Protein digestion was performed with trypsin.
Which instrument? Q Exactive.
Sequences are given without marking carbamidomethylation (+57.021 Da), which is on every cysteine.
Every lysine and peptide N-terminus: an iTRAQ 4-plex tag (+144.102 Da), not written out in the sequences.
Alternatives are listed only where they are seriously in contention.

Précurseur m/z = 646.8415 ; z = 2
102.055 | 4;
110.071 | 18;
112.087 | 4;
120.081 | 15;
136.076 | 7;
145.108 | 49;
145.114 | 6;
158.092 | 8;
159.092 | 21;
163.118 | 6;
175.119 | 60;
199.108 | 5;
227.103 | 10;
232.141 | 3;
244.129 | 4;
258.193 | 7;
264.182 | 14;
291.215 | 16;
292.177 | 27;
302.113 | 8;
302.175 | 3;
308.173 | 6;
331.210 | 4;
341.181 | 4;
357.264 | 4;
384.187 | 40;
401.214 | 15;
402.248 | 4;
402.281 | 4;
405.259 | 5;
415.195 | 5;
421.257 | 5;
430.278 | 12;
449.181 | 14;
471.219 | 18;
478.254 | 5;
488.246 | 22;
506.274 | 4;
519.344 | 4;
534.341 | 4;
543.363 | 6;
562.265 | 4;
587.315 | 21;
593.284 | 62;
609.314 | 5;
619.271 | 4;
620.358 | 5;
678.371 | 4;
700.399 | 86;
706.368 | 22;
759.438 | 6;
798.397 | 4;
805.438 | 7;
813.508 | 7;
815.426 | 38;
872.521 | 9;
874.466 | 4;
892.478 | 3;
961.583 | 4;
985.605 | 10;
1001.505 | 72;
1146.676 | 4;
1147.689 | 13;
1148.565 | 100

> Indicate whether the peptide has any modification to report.
Negative.

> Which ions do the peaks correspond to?
mz,ion
175.119,y1+ +R
401.214,y3+ +PE
488.246,y4+ +S
587.315,y5+ +V
700.399,y6+ +L
815.426,y7+ +D
1001.505,y8+ +W
292.177,b1+ +F
478.254,b2+ +W
593.284,b3+ +D
706.368,b4+ +L
805.438,b5+ +V
158.092,y1-NH3+
384.187,y3-NH3+
471.219,y4-NH3+
798.397,y7-NH3+
874.466,b6-H2O+
264.182,a1+
678.371,a4+
199.108,int(PE-CO)
227.103,int(PE)
302.113,int(WD)
415.195,int(WDL)
102.055,imm E
112.087,imm R-NH3
120.081,imm F
159.092,imm W
145.108,cleaved tag

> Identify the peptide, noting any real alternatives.
FWDLVSPER
Chance of being right: 99%
Could also be: none

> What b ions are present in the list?
b1, b2, b3, b4 and b5.

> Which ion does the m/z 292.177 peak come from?
The ion b1+ gives the peak at m/z 292.177; it corresponds to the first residue (F), charge 1+.

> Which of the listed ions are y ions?
y1, y3, y4, y5, y6, y7 and y8.

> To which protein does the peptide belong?
Phosphoinositide 3-kinase regulatory subunit 4 (Pik3r4, Q8VD65), residues 1267 to 1275.